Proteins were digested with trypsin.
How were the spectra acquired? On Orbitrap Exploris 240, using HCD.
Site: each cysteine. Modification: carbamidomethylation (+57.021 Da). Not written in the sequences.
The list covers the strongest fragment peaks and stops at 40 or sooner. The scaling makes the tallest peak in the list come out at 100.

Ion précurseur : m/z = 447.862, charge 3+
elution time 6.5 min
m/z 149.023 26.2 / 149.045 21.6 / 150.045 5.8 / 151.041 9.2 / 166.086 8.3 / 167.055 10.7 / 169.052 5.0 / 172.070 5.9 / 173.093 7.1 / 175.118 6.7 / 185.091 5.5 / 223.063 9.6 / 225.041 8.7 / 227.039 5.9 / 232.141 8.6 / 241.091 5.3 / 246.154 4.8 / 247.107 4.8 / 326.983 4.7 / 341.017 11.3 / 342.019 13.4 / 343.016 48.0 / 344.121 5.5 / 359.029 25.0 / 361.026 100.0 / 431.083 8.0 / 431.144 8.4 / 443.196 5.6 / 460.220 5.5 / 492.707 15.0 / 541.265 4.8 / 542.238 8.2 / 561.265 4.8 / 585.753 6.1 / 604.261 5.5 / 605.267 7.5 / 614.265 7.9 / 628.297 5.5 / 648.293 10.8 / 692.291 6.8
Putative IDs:
#1 NGSVSGEGATNNGR plus a sodium ion in place of a proton (+21.982 Da), site not determined | 90%
What each peak is:
m/z 149.023 26.2 <?> / 149.045 21.6 <?> / 150.045 5.8 <?> / 151.041 9.2 <?> / 166.086 8.3 <?> / 167.055 10.7 <?> / 169.052 5.0 <?> / 172.070 5.9 <b2> / 173.093 7.1 <?> / 175.118 6.7 <y1> / 185.091 5.5 <?> / 223.063 9.6 <?> / 225.041 8.7 <?> / 227.039 5.9 <?> / 232.141 8.6 <y2> / 241.091 5.3 <b3-H2O> / 246.154 4.8 <?> / 247.107 4.8 <?> / 326.983 4.7 <?> / 341.017 11.3 <?> / 342.019 13.4 <?> / 343.016 48.0 <?> / 344.121 5.5 <?> / 359.029 25.0 <?> / 361.026 100.0 <?> / 431.083 8.0 <?> / 431.144 8.4 <?> / 443.196 5.6 <y4-NH3> / 460.220 5.5 <y4> / 492.707 15.0 <y10++> / 541.265 4.8 <?> / 542.238 8.2 <y11++> / 561.265 4.8 <y5> / 585.753 6.1 <y12++> / 604.261 5.5 <?> / 605.267 7.5 <y13-H2O++> / 614.265 7.9 <y13++> / 628.297 5.5 <?> / 648.293 10.8 <?> / 692.291 6.8 <?>